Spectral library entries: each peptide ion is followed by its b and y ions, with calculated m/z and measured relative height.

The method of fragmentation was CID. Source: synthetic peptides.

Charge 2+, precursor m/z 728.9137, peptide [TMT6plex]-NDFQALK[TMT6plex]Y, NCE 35
344.213 ... 9 b_1
362.234 ... 3 y_4^2
459.240 ... 60 b_2
539.339 ... 23 y_2
606.308 ... 11 b_3
638.377 ... 100 b_7^2
652.423 ... 17 y_3
723.460 ... 11 y_4
734.367 ... 7 b_4
805.404 ... 14 b_5
851.519 ... 9 y_5
918.488 ... 17 b_6
998.587 ... 48 y_6
1113.614 ... 10 y_7

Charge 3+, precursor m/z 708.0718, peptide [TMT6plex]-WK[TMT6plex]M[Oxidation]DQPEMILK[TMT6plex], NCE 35
376.276 ... 13 y_1
480.293 ... 4 y_6^2
489.360 ... 17 y_2
518.289 ... 100 b_4^2
582.318 ... 26 b_5^2
602.444 ... 9 y_3
630.844 ... 4 b_6^2
675.354 ... 9 y_9^2
695.365 ... 9 b_7^2
733.484 ... 9 y_4
760.886 ... 4 b_8^2
817.428 ... 13 b_9^2
873.970 ... 4 b_10^2
959.580 ... 17 y_6
1087.638 ... 26 y_7
1260.681 ... 4 b_6

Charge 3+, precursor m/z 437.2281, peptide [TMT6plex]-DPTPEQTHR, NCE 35
156.593 ... 1 y_2^2
175.119 ... 16 y_1
207.116 ... 3 y_3^2
271.146 ... 9 y_4^2
312.178 ... 11 y_2
335.667 ... 2 y_5^2
345.197 ... 54 b_1
384.193 ... 100 y_6^2
413.226 ... 17 y_3
442.250 ... 3 b_2
483.244 ... 32 y_8^2
541.284 ... 27 y_4
543.298 ... 70 b_3
568.283 ... 6 b_8^2
670.327 ... 6 y_5
767.379 ... 25 y_6
769.393 ... 5 b_5
998.499 ... 2 b_7

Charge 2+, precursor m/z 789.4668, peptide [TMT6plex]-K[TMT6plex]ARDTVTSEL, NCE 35
449.224 ... 1 y_4
515.824 ... 7 b_5^2
565.358 ... 8 b_6^2
587.428 ... 8 b_1
615.882 ... 7 b_7^2
649.340 ... 2 y_6
658.465 ... 3 b_2
659.398 ... 18 b_8^2
723.919 ... 100 b_9^2
814.566 ... 2 b_3
920.468 ... 2 y_8
929.593 ... 11 b_4
991.505 ... 8 y_9
1030.641 ... 1 b_5
1129.709 ... 4 b_6
1230.757 ... 1 b_7

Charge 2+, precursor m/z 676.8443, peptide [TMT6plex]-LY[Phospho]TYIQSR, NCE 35
262.151 ... 19 y_2
343.254 ... 13 b_1
390.210 ... 43 y_3
503.294 ... 25 y_4
505.721 ... 2 y_7^2
586.284 ... 18 b_2
666.357 ... 10 y_5
687.332 ... 12 b_3
767.405 ... 13 y_6
850.395 ... 53 b_4
963.479 ... 100 b_5
1010.434 ... 39 y_7
1091.538 ... 54 b_6
1178.570 ... 22 b_7

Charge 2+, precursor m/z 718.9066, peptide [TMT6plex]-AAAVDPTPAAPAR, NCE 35
301.207 ... 3 b_1
372.244 ... 3 b_2
443.282 ... 5 b_3
542.350 ... 6 b_4
582.336 ... 2 y_6
657.377 ... 92 b_5
780.436 ... 100 y_8
855.477 ... 2 b_7
895.463 ... 4 y_9
994.532 ... 3 y_10
1065.569 ... 2 y_11
1094.604 ... 2 b_10
1136.606 ... 2 y_12

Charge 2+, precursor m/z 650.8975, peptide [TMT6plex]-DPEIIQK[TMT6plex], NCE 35
345.197 ... 55 b_1
376.276 ... 13 y_1
478.803 ... 4 y_6^2
504.334 ... 19 y_2
571.292 ... 18 b_3
617.418 ... 31 y_3
684.377 ... 12 b_4
730.502 ... 17 y_4
797.461 ... 15 b_5
859.545 ... 3 y_5
925.519 ... 12 b_6
956.598 ... 100 y_6

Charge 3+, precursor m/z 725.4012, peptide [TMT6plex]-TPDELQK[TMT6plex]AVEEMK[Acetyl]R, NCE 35
303.157 ... 5 y_4^2
331.218 ... 16 b_1
345.224 ... 2 y_2
476.265 ... 14 y_3
543.298 ... 34 b_3
605.308 ... 13 y_4
631.360 ... 9 y_8^2
635.874 ... 14 b_7^2
671.393 ... 29 b_8^2
672.340 ... 19 b_4
695.390 ... 7 y_9^2
734.350 ... 7 y_5
751.932 ... 23 y_10^2
785.424 ... 32 b_5
816.453 ... 73 y_11^2
833.419 ... 8 y_6
849.969 ... 38 b_11^2
873.966 ... 4 y_12^2
904.456 ... 11 y_7
913.483 ... 7 b_6
915.490 ... 18 b_12^2
922.493 ... 100 y_13^2
1000.542 ... 18 b_13^2
1261.714 ... 1 y_8

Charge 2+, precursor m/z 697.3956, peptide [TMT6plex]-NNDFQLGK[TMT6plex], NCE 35
344.213 ... 6 b_1
376.276 ... 16 y_1
433.297 ... 29 y_2
458.256 ... 7 b_2
546.381 ... 20 y_3
573.283 ... 100 b_3
674.440 ... 21 y_4
720.351 ... 13 b_4
821.508 ... 92 y_5
848.410 ... 22 b_5
936.535 ... 8 y_6
961.494 ... 17 b_6
1018.516 ... 10 b_7
1050.578 ... 9 y_7

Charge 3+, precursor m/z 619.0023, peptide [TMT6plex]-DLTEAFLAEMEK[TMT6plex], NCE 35
318.683 ... 1 y_3^2
376.276 ... 85 y_1
383.204 ... 1 y_4^2
418.723 ... 6 y_5^2
458.281 ... 2 b_2
505.318 ... 100 y_2
548.799 ... 2 y_7^2
559.329 ... 3 b_3
584.318 ... 2 y_8^2
636.359 ... 47 y_3
688.371 ... 1 b_4
759.409 ... 8 b_5
765.401 ... 20 y_4
836.439 ... 9 y_5
906.477 ... 28 b_6
1019.561 ... 20 b_7
1090.598 ... 9 b_8
1219.641 ... 7 b_9